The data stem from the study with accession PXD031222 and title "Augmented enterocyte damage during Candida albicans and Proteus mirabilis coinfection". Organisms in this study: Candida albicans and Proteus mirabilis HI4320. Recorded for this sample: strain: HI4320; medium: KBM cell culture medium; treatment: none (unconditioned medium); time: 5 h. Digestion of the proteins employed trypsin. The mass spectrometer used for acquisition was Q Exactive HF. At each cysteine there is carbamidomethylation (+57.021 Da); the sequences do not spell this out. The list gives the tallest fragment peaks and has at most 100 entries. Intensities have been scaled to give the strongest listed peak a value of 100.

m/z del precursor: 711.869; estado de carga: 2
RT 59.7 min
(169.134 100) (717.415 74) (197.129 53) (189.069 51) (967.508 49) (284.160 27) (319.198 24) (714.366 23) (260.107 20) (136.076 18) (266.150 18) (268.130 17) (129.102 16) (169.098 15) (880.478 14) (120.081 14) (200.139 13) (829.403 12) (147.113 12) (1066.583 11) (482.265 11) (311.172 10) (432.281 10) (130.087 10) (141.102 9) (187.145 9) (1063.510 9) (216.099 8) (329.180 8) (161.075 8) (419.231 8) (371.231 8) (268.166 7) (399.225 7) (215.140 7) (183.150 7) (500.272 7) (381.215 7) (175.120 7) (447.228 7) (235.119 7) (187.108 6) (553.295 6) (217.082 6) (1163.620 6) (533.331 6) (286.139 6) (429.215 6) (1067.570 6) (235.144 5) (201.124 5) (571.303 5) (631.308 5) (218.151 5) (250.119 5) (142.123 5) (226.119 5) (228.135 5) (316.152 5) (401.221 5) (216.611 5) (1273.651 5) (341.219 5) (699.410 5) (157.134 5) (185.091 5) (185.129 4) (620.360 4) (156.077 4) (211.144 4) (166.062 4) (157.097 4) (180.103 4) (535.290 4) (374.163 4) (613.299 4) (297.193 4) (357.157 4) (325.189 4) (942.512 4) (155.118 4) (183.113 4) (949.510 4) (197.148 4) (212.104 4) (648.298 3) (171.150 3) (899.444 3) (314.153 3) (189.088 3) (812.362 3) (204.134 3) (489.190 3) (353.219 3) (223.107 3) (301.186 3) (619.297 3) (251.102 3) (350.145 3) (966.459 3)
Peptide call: MGAPVSYPSTITAK
Estimated probability: 99%
Molecular formula: C63H103N15O20S
Matched intensity: 47%
Bonds covered: 12 of 13
From protein: Glycine cleavage system transcriptional repressor (gcvR, B4EY79)
Location: 86-99
Organism: Proteus mirabilis
Order not shown by the fragments: M1-G2
Ions assigned: y1 147.11 | y2 218.15 | y3 319.20 | y4 432.28 | y5 533.33 | y6 620.36 | y7 717.42 | y8 880.48 | y9 967.51 | y10 1066.58 | y11 1163.62 | b2 189.07 | b3 260.11 | b4 357.16 | y1-H2O 129.10 | y1-NH3 130.09 | y2-H2O 200.14 | y2-NH3 201.12 | y3-H2O 301.19 | y7-H2O 699.41 | a2 161.08 | int GAP 226.12 | int PVS-H2O 266.15 | int PST-H2O 268.13 | int APV 268.17 | int PVS 284.16 | int PST 286.14 | int GAPV 325.19 | int PSTI 399.23 | int PSTIT 500.27 | int PVSYPS 631.31 | imm. Y 136.08